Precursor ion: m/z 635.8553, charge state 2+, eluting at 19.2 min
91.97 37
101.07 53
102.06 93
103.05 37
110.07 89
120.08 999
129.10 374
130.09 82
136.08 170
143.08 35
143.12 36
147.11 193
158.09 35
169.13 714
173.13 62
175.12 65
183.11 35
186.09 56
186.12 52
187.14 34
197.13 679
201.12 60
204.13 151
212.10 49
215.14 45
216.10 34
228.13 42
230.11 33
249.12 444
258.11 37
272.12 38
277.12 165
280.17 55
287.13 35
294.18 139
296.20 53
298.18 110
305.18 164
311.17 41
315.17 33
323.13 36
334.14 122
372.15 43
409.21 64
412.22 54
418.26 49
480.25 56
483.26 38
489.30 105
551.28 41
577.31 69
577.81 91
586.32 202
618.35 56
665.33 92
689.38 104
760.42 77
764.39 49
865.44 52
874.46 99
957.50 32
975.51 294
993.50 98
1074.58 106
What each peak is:
m/z 147.11: y1
m/z 204.13: y2
m/z 305.18: y3
m/z 418.26: y4
m/z 489.30: y5
m/z 618.35: y6
m/z 689.38: y7
m/z 760.42: y8
m/z 874.46: y9
m/z 975.51: y10
m/z 1074.58: y11
m/z 586.32: y12++
m/z 197.13: b2
m/z 296.20: b3
m/z 129.10: y1-H2O
m/z 130.09: y1-NH3
m/z 186.12: y2-H2O
m/z 957.50: y10-H2O
m/z 577.31: y12-H2O++
m/z 577.81: y12-NH3++
m/z 764.39: b8-H2O
m/z 169.13: a2
m/z 143.08: int AA
m/z 173.13: int VT-CO
m/z 183.11: int VT-H2O
m/z 187.14: int LT-CO
m/z 201.12: int VT
m/z 215.14: int LT
m/z 216.10: int TN
m/z 272.12: int AAE
m/z 280.17: int PVT-H2O
m/z 287.13: int TNA
m/z 298.18: int PVT
m/z 315.17: int VTN
m/z 412.22: int PVTN
m/z 483.26: int PVTNA
m/z 102.06: immonium E
Candidates, best first:
1) VPVTNAAEALTGK | 99%
Modified residues: none; Elemental formula: C55H95N15O19; Precursor error: +2.5 ppm; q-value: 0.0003; Order taken from the database: none
Probable co-eluting peptide: FEGATVNAADFK (2+), giving b2 277.12, y2 294.18, b3 334.14, y3 409.21, y4 480.25, y5 551.28, y6 665.33, y8 865.44, y10 993.50

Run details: Digested with trypsin. Spectra from Q Exactive, fragmentation method HCD.